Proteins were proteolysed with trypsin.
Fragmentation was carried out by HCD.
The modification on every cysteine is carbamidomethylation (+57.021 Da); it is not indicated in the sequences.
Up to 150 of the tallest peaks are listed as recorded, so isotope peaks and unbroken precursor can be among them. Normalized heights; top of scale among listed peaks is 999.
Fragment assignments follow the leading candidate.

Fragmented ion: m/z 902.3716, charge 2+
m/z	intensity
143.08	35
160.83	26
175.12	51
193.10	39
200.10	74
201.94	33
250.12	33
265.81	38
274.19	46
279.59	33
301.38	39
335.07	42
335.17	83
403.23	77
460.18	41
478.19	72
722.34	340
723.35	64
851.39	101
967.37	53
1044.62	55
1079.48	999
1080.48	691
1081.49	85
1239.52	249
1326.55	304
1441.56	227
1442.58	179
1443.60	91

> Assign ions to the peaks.
y1 175.12; y2 274.19; y3 403.23; y6 722.34; y7 851.39; y9 1079.48; y10 1239.52; y11 1326.55; y12 1441.56; b2 143.08; b3 200.10; b5 478.19; b5-H2O 460.18; y6 13C 723.35; y9 13C 1080.48; y9 13C2 1081.49

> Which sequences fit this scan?
#1 AAGYDSCPMEGFDEVR, probability 99%

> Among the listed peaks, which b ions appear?
b2, b3 and b5.